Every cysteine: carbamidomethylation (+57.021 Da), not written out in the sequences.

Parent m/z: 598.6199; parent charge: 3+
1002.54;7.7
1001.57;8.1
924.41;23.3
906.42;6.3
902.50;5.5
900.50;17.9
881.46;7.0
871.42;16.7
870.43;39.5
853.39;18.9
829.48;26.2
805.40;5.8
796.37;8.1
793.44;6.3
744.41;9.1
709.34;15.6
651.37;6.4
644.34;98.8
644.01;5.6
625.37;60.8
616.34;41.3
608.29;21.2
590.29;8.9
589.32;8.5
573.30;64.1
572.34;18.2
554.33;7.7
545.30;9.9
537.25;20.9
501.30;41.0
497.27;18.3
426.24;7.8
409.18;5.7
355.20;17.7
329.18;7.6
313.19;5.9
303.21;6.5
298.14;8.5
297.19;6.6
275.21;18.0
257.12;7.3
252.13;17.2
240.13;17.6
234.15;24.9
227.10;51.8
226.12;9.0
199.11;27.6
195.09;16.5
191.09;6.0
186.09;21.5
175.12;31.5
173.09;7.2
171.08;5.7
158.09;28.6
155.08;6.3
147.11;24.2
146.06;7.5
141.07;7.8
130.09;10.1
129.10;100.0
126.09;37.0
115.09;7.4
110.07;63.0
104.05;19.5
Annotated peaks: 129.10 [y1-H2O]; 130.09 [y1-NH3]; 147.11 [y1]; 234.15 [y2]; 298.14 [int(EAP)]; 426.24 [b4-H2O]; 537.25 [y5]; 545.30 [a5]; 573.30 [b5]; 608.29 [y6]; 616.34 [a6]; 644.34 [b6]; 709.34 [y7]; 796.37 [y8]; 853.39 [y9]; 870.43 [b8]; 906.42 [y10-H2O]
Suggested sequence: RTVSEAPEAGSTASTDSK
Probability: 99%
Alternative assignments: none
Modifications: none
Elemental formula: C71H120N22O32
Error: -3.4 ppm
Explained intensity: 40%
Backbone bonds with an ion: 10 of 17
Protein: Translation initiation factor 4B (NCU00457, Q7RXY7)
Protein positions: 330-347
Species: Neurospora crassa
Measured neutral mass: 1792.838 Da

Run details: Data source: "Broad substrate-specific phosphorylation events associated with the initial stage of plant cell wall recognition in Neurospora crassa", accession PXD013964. The sample analysed here came from Neurospora crassa. Sample details: strain: FGSC 2489; genotype: wild type; medium: Vogel's salts, pre-grown on 2% sucrose; treatment: cellobiose; dose: 0.5%; time: 2 minute. Protease: trypsin. MS used: Q Exactive.